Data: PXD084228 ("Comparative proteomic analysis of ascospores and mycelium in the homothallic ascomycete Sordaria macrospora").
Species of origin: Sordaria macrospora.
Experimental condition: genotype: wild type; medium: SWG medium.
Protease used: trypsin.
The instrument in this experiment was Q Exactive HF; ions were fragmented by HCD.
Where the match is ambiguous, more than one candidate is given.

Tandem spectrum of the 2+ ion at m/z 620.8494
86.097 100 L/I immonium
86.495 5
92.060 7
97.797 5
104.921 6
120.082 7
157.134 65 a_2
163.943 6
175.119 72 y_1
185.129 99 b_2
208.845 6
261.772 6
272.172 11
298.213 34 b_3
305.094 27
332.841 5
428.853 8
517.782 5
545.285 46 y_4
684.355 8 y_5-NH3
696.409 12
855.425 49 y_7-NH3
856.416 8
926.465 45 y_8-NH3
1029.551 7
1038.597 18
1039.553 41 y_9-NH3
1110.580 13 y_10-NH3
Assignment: IALAGNRPSWR
Est. probability: 90%
Calculated monoisotopic mass: 1239.6836 Da
Mass error: +0.5 ppm
Matched intensity: 79%
Backbone bonds with an ion: 4 of 10
Protein match: Eukaryotic translation initiation factor 3 subunit A (TIF32, A0A8S8ZVP5)
Location: 920-930
Precursor neutral mass: 1239.684 Da
Stretches of unproven order: I1-A2, A4-R7, P8-W10